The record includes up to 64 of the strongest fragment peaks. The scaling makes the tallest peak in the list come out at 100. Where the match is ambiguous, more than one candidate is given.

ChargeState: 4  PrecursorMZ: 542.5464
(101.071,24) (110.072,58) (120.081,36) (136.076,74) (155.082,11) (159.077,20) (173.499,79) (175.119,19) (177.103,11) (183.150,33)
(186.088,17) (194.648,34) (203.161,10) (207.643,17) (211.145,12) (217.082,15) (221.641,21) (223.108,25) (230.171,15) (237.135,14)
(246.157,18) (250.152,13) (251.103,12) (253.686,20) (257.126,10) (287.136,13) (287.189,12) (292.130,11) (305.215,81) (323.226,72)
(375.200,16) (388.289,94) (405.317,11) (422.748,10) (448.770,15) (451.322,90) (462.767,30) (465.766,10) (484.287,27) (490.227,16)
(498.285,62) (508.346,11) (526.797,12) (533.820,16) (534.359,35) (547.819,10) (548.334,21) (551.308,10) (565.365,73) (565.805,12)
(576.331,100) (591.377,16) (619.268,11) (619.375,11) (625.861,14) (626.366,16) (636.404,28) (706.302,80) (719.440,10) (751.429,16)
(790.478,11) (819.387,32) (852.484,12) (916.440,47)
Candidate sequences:
* K(tmtpro)TGQAAGFSYTDANK(tmtpro) - 95%
Mods: a TMTpro tag on K1 and a TMTpro tag on K15
Mass error: -0.1 ppm
Bonds covered: 9 of 14
Taxon: Mus musculus
Neutral mass: 2166.156 Da
Explained peaks:
ion	m/z
y1	451.322
y2	565.365
y3	636.404
y4	751.429
y5	852.484
b2	534.359
b3	591.377
b4	719.440
b5	790.478
y2-NH3	548.334
y3-NH3	619.375
b3-H2O^2	287.189
b6-NH3^2	422.748
a1	405.317
internal GQA	257.126
internal TGQ	287.136
internal GFS	292.130
imm(Q)	101.071
imm(F)	120.081
imm(Y)	136.076
whole tag	305.215
Likely co-fragmented peptide: (tmtpro)-HVSPAGAAVGVPLSEDEAR, 4+, precursor 542.29. Ions: y1 175.119, y2 246.157, y3 375.200, y4 490.227, y5 619.268, y6 706.302, y7 819.387, y8 916.440

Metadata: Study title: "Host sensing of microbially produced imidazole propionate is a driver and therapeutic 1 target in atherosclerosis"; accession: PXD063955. The origin of the sample is Mus musculus. Digestion protease: trypsin. Acquired on Orbitrap Fusion with HCD.